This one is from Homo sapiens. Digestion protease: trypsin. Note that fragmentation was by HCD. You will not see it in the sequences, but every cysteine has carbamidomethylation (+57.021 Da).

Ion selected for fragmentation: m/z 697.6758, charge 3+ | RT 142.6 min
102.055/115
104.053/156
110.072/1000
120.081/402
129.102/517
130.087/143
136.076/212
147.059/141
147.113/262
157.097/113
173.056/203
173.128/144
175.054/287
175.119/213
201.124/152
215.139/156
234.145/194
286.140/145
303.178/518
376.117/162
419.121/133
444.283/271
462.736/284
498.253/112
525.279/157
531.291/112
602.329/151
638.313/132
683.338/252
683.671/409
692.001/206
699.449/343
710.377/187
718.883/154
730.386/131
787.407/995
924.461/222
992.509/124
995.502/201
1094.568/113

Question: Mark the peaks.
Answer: [(102.06, "imm. E"), (104.05, "imm. M"), (110.07, "imm. H"), (147.06, "a(1)"), (175.05, "b(1)"), (175.12, "y(1)"), (215.14, "internal TL"), (303.18, "y(3)"), (419.12, "b(3)"), (462.74, "y(9)^2"), (498.25, "y(10)^2"), (531.29, "y(5)"), (602.33, "y(6)"), (692.00, "prec-NH3^3"), (710.38, "y(14)-NH3^2"), (718.88, "y(14)^2"), (730.39, "y(7)"), (787.41, "y(8)"), (924.46, "y(9)"), (995.50, "y(10)"), (1094.57, "y(11)")]

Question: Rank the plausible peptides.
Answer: [+43.0058]-MEDVHQTLVAHGQALDAGR
Estimated probability: 99%

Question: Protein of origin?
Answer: Breast cancer anti-estrogen resistance protein 1 (BCAR1, P56945), residues 548 to 566.

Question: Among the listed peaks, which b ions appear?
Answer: b1 and b3.

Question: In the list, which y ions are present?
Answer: y1, y3, y5, y6, y7, y8, y9, y10, y11 and y14.